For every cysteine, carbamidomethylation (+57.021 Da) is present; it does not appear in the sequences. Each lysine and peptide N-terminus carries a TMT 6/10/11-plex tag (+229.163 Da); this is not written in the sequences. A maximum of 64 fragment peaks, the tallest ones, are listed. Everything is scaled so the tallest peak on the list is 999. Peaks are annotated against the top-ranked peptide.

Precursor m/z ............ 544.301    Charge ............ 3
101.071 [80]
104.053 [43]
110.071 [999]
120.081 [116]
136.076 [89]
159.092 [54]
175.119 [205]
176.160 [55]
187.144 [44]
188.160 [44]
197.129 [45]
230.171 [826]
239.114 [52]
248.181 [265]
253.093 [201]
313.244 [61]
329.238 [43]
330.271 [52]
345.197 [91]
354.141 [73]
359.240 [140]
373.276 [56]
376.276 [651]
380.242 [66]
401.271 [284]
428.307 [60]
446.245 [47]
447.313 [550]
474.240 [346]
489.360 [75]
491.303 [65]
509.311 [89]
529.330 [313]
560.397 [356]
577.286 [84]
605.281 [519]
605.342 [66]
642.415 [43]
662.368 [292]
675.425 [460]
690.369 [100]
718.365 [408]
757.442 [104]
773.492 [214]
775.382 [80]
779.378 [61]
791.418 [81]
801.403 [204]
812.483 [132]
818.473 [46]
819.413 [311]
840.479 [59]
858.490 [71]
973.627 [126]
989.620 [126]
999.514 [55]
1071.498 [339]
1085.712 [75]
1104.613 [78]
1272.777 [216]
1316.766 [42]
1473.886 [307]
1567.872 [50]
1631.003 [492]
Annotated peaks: 376.276 [y_1 +K]; 447.313 [y_2 +A]; 560.397 [y_3 +I]; 675.425 [y_4 +D]; 812.483 [y_5 +H]; 345.197 [b_1 +D]; 474.240 [b_2 +E]; 605.281 [b_3 +M]; 718.365 [b_4 +L]; 819.413 [b_5 +T]; 1071.498 [b_7 +HD]; 801.403 [b_5-H2O]; 446.245 [a_2]; 577.286 [a_3]; 690.369 [a_4]; 791.418 [a_5]; 239.114 [internal TH]; 253.093 [internal HD]; 354.141 [internal THD]; 104.053 [immonium M]; 110.071 [immonium H]; 230.171 [cleaved tag]
Proposed sequence: DEMLTHDIAK
Certainty: 99%
Close rivals: nothing close
Formula: C65[13C]8H121N15[15N]2O22S; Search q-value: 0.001; Source protein: EH domain-containing protein 2 (EHD2, Q9NZN4); Peptide ends: one end was not made by the enzyme; Residues whose order the peaks leave open: none

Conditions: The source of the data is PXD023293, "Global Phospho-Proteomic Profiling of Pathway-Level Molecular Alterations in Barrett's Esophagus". The sample is from Homo sapiens. The protease used was trypsin. Source instrument: Q Exactive HF-X. Charge deconvolution was applied to those fragments whose charge was readable.